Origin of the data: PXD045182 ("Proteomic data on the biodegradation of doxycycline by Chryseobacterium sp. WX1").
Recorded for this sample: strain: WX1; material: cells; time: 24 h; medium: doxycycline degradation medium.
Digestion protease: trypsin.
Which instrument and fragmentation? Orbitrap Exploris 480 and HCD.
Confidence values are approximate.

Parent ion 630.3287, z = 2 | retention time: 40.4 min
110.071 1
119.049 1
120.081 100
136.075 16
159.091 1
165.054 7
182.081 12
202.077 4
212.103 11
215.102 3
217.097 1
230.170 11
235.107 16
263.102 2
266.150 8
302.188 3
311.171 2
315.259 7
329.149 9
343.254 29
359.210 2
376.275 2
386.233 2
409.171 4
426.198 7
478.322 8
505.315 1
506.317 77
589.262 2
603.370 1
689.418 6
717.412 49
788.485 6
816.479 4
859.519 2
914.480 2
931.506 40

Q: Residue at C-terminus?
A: Tyrosine (Y).

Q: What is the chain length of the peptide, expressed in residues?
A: It has 8 residues.

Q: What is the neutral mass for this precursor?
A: By the relation M = (m/z − 1.00728) × 2, M is 1258.643 Da.

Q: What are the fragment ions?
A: 182.08 y_1 | 329.15 y_2 | 343.25 b_1 | 506.32 b_2 | 603.37 b_3 | 717.41 b_4 | 816.48 b_5 | 931.51 b_6 | 914.48 b_6-NH3 | 315.26 a_1 | 478.32 a_2 | 689.42 a_4 | 788.49 a_5 | 212.10 internal-PN | 215.10 internal-VD | 235.11 internal-DF-CO | 263.10 internal-DF | 311.17 internal-PNV | 426.20 internal-PNVD | 120.08 imm. F | 136.08 imm. Y | 230.17 cleaved tag

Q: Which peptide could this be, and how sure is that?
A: [TMT6plex]-LYPNVDFY
Assignment confidence: near certain
Also possible: none

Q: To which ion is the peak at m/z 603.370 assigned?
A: You are looking at b_3 at m/z 603.370, which corresponds to the first 3 residues (LYP), charge 1+.

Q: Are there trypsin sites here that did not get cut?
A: No site was missed.